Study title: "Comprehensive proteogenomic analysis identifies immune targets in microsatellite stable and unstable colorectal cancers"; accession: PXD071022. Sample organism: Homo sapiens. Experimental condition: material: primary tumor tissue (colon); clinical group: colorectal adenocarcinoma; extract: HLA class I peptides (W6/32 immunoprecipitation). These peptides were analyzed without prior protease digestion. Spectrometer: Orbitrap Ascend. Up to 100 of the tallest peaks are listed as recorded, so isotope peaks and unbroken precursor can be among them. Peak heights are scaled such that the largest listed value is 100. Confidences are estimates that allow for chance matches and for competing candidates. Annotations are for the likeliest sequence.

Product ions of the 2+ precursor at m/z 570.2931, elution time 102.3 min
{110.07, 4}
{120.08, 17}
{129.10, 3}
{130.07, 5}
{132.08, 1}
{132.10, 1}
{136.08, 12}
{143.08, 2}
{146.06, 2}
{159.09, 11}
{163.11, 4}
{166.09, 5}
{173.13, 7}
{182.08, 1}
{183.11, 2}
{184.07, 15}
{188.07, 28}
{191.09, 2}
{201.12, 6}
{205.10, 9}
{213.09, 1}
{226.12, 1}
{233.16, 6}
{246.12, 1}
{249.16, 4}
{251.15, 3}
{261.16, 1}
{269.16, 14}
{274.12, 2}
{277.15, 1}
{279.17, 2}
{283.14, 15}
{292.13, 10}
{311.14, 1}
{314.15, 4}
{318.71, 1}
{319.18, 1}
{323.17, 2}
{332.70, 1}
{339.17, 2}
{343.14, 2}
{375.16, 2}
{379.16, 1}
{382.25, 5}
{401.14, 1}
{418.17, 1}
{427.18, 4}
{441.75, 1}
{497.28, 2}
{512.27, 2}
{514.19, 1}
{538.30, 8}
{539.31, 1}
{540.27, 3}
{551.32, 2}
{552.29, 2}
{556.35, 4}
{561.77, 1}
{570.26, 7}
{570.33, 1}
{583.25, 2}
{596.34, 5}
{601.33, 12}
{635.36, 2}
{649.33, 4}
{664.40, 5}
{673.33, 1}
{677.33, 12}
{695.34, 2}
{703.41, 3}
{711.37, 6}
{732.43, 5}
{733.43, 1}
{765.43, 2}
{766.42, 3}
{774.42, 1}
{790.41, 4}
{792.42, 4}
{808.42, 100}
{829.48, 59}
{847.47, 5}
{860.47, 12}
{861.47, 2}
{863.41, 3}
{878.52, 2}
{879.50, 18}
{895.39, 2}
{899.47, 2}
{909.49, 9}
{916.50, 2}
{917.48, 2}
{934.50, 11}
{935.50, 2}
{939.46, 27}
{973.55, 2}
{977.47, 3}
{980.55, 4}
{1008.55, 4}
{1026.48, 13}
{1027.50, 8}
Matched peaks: 110.07 Imm-H, 132.10 y1, 173.13 a2, 183.11 b2-H2O, 201.12 b2, 251.15 y2-H2O, 269.16 y2, 314.15 b3-H2O, 382.25 y3, 427.18 PDVD internal, 497.28 y4, 540.27 PDVDL internal, 596.34 y5, 677.33 PDVDLH internal, 711.37 y6, 790.41 y7-H2O, 808.42 y7, 939.46 y8
Peptide: ISMPDVDLHL
Confidence: 0.99
Bonds covered: 8 of 9
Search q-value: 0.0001
Species: Homo sapiens
Measured neutral mass: 1138.572 Da
Stretches of unproven order: I1-S2
Probable second peptide in the scan: KSLNIFGSSW [z=2] - 205.10 y1, 292.13 y2, 379.16 y3, 556.35 b5, 583.25 y5, 703.41 b6, 847.47 b8, 934.50 b9